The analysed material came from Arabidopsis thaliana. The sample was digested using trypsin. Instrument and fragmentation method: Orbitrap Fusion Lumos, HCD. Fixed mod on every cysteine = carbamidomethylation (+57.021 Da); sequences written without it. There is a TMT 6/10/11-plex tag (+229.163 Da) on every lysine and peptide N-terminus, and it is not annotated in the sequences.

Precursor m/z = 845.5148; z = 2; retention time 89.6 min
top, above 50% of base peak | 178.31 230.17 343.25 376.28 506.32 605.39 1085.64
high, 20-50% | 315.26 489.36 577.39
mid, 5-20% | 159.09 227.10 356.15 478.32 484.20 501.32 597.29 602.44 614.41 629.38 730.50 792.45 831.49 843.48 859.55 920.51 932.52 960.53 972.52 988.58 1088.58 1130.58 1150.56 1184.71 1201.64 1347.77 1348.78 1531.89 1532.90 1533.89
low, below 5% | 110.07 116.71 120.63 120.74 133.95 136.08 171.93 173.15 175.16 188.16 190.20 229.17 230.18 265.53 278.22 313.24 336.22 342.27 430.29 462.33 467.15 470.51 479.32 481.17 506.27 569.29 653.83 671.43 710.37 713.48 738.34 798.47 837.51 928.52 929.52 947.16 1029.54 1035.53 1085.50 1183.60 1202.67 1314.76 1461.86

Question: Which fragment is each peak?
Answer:
376.28 → y1
489.36 → y2
602.44 → y3
730.50 → y4
859.55 → y5
988.58 → y6
1085.64 → y7
1184.71 → y8
1347.77 → y9
343.25 → b1
506.32 → b2
605.39 → b3
831.49 → b5
960.53 → b6
1088.58 → b7
1314.76 → b9
713.48 → y4-NH3
315.26 → a1
478.32 → a2
577.39 → a3
227.10 → internal PE
356.15 → internal PEE
484.20 → internal PEEQ
597.29 → internal PEEQL
710.37 → internal PEEQLL
136.08 → immonium Y
230.17 → whole tag
1348.78 → y9 13C

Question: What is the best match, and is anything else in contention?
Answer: IYVPEEQLLK (confident, 99%)

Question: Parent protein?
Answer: Phenylcoumaran benzylic ether reductase 1 (PCBER1, Q9T030), residues 241 to 250 (shared; other genes: 3).

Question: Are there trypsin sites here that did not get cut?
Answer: Zero missed sites.